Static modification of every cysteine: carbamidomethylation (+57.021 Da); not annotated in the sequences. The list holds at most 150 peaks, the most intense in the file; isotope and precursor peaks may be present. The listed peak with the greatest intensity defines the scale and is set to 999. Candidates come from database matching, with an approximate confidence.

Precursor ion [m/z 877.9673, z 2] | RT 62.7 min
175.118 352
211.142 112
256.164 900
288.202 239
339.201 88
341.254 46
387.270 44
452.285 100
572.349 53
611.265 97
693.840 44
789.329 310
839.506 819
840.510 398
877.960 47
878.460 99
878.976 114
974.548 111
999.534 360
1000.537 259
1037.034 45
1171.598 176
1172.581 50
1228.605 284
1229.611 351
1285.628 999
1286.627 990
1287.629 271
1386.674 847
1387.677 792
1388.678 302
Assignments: 175.118 [y1] | 256.164 [b3] | 288.202 [y2] | 387.270 [y3] | 452.285 [b5-H2O] | 572.349 [y5] | 693.840 [y14++] | 839.506 [y8] | 840.510 [y8 M+1] | 877.960 [precursor++] | 999.534 [y9] | 1000.537 [y9 M+1] | 1228.605 [y12] | 1229.611 [y12 M+1] | 1285.628 [y13] | 1286.627 [y13 M+1] | 1287.629 [y13 M+2] | 1386.674 [y14] | 1387.677 [y14 M+1] | 1388.678 [y14 M+2]
Proposed peptide: VGVLTGGGDCPGLNAVLR
Probability correct: 99%
PTMs: only the fixed ones
Molecular formula: C74H127N23O24S
Intensity explained: 87%
Cleavages seen: 10 of 17
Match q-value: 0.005
Observed mass: 1753.920 Da
Residues whose order the peaks leave open: V1-V3, G7-D9, P11-L13, N14-A15

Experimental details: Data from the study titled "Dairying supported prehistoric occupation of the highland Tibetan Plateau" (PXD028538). Sample conditions: extract: SP3 protein extraction, tryptic peptides. Enzyme: trypsin. Acquired on Q Exactive.